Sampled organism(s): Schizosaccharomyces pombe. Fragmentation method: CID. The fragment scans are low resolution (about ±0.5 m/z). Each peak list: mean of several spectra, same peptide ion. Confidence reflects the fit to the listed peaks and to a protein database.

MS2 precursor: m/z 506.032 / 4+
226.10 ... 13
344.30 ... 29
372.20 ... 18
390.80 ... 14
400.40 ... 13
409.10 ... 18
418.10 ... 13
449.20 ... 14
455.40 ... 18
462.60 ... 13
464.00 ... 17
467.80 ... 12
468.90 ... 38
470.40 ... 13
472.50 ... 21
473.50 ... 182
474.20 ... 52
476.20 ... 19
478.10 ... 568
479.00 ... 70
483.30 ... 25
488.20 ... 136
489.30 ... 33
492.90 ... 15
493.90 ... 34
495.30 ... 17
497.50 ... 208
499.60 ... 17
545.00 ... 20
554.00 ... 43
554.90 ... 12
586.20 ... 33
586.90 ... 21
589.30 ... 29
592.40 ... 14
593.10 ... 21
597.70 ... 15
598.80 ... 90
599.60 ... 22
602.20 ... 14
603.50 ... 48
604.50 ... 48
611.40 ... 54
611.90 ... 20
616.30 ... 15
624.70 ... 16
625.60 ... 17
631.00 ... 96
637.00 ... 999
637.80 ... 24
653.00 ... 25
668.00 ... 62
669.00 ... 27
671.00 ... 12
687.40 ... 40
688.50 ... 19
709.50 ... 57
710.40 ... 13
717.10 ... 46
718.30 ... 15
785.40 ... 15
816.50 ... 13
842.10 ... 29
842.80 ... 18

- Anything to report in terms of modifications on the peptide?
  No modification to report.

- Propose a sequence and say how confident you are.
  IPQLHPDGTFVETITKPK (secure)

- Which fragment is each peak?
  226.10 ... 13 ?
344.30 ... 29 ?
372.20 ... 18 ?
390.80 ... 14 ?
400.40 ... 13 ?
409.10 ... 18 ?
418.10 ... 13 ?
449.20 ... 14 ?
455.40 ... 18 ?
462.60 ... 13 ?
464.00 ... 17 ?
467.80 ... 12 ?
468.90 ... 38 ?
470.40 ... 13 ?
472.50 ... 21 ?
473.50 ... 182 y4
474.20 ... 52 ?
476.20 ... 19 ?
478.10 ... 568 y13^3
479.00 ... 70 ?
483.30 ... 25 ?
488.20 ... 136 ?
489.30 ... 33 ?
492.90 ... 15 ?
493.90 ... 34 ?
495.30 ... 17 ?
497.50 ... 208 ?
499.60 ... 17 ?
545.00 ... 20 ?
554.00 ... 43 b10^2
554.90 ... 12 ?
586.20 ... 33 ?
586.90 ... 21 ?
589.30 ... 29 b5
592.40 ... 14 ?
593.10 ... 21 ?
597.70 ... 15 ?
598.80 ... 90 y16-NH3^3 or y16-H2O^3
599.60 ... 22 ?
602.20 ... 14 ?
603.50 ... 48 b11^2
604.50 ... 48 ?
611.40 ... 54 ?
611.90 ... 20 ?
616.30 ... 15 ?
624.70 ... 16 ?
625.60 ... 17 ?
631.00 ... 96 y17-H2O^3 or y17-NH3^3
637.00 ... 999 y17^3
637.80 ... 24 ?
653.00 ... 25 ?
668.00 ... 62 b12^2
669.00 ... 27 ?
671.00 ... 12 ?
687.40 ... 40 y6
688.50 ... 19 y6+i
709.50 ... 57 ?
710.40 ... 13 ?
717.10 ... 46 y13^2
718.30 ... 15 ?
785.40 ... 15 ?
816.50 ... 13 ?
842.10 ... 29 y15^2
842.80 ... 18 ?